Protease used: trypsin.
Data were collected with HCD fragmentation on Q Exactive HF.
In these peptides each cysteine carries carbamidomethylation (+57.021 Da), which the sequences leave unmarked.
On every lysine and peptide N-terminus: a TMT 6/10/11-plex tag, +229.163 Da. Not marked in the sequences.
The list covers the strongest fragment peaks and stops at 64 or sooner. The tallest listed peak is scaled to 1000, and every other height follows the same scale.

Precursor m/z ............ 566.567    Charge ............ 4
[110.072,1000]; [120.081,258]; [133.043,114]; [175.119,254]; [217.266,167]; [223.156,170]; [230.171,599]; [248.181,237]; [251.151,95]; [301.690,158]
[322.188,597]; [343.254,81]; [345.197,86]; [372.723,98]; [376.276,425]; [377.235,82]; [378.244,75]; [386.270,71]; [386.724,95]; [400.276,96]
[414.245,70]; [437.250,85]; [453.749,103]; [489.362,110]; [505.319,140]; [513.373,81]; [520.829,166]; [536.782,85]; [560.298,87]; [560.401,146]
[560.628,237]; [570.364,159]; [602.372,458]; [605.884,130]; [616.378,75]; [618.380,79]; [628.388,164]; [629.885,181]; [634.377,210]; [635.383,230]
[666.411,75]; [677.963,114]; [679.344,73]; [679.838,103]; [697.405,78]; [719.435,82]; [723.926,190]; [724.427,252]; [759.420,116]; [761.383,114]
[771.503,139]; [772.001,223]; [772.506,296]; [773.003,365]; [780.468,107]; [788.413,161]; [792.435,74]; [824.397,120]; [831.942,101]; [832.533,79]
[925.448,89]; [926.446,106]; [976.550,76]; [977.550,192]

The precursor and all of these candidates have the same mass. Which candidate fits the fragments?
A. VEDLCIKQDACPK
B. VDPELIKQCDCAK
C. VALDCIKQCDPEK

Answer C: VALDCIKQCDPEK.

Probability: 99%
Fragment ions:
* 133.043 = imm. C(cam)
* 230.171 = tag ion
* 301.690 = y3++
* 376.276 = y1+
* 400.276 = b2+
* 505.319 = y2+
* 602.372 = y3+
* 628.388 = b4+
* 629.885 = b7++
* 788.413 = b5+